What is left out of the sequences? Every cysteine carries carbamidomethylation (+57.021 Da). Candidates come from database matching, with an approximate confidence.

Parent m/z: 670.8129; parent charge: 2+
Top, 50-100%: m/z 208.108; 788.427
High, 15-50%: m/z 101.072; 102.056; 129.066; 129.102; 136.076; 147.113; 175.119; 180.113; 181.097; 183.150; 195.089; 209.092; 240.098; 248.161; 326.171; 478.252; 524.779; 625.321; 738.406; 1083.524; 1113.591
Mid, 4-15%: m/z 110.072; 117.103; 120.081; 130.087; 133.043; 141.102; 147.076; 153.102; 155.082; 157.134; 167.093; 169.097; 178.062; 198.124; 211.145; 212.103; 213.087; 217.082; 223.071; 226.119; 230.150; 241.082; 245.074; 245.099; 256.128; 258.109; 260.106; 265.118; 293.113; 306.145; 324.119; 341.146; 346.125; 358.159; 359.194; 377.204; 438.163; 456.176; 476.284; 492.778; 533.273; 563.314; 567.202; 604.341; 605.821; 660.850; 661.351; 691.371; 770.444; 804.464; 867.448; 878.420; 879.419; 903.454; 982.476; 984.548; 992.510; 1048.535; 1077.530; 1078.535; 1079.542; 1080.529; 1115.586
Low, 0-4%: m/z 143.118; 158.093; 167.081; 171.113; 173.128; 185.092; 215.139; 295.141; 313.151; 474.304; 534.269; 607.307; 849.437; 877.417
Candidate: EQTDEIFTETK
ID confidence: 99%
Modifications: none | Chemical formula: C57H89N13O24 | Intensity explained: 27% | From protein: Helicase ATP-binding domain-containing protein (PANT1444_LOCUS15776, A0A7S0HQI1) | Position in protein: 364-374 | Precursor neutral mass: 1339.611 Da
Labelled peaks: 147.113 y1 | 248.161 y2 | 377.204 y3 | 478.252 y4 | 625.321 y5 | 738.406 y6 | 867.448 y7 | 982.476 y8 | 1083.524 y9 | 258.109 b2 | 129.102 y1-H2O | 130.087 y1-NH3 | 230.150 y2-H2O | 359.194 y3-H2O | 607.307 y5-H2O | 849.437 y7-H2O | 240.098 b2-H2O | 241.082 b2-NH3 | 341.146 b3-H2O | 456.176 b4-H2O | 102.056 a1 | 346.125 internal TDE | 358.159 internal DEI | 101.072 immonium Q | 120.081 immonium F
Probably co-isolated: YEPM(ox)LQSTSLR [z=2] - 175.119 y1 | 293.113 b2 | 476.284 y4 | 563.314 y5 | 691.371 y6 | 804.464 y7

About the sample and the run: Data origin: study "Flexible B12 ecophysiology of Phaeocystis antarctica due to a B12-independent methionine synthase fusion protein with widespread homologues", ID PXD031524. Source species: Phaeocystis antarctica. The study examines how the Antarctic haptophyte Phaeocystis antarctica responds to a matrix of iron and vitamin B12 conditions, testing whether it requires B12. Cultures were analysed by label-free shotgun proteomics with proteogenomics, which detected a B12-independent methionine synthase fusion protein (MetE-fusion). Proteolytic enzyme: trypsin. The experiment used Q Exactive as its mass spectrometer.